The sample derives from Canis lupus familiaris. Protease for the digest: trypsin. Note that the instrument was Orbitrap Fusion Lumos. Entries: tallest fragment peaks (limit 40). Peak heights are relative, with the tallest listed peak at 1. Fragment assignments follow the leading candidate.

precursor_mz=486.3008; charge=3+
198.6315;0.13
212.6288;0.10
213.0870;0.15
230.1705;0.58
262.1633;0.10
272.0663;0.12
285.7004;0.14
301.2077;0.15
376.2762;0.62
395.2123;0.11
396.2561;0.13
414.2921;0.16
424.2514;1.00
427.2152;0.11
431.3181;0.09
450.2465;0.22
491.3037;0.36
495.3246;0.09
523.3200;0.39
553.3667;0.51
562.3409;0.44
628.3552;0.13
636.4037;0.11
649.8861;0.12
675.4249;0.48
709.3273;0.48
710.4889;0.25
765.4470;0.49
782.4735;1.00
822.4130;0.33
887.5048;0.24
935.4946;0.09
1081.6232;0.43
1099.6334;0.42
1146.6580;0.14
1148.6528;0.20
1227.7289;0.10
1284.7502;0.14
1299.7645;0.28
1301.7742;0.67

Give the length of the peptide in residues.
Residues: 9.

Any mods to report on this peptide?
The answer is yes: a TMT 6/10/11-plex tag on the N-terminus and a TMT 6/10/11-plex tag on K9.

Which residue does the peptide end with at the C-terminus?
Lysine (K).

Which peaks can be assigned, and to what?
376.28 (y1); 491.30 (y2); 562.34 (y3); 675.42 (y4); 887.50 (y6); 301.21 (b1); 414.29 (b2); 285.70 (b3(2+)); 782.47 (b5); 1081.62 (b8); 553.37 (b3-17); 765.45 (b5-17); 213.09 (int(PD)); 230.17 (tag ion)

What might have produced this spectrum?
[TMT6plex]-ALRPDLADK[TMT6plex] (firm)

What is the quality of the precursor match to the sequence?
Since the calculated m/z is 486.3011, the error works out to -0.6 ppm.

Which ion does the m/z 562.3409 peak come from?
m/z 562.3409 is assigned as y3, that is, the last 3 residues (ADK), charge 1+.

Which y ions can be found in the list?
y1, y2, y3, y4 and y6.

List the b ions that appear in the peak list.
b1, b2, b3, b5 and b8.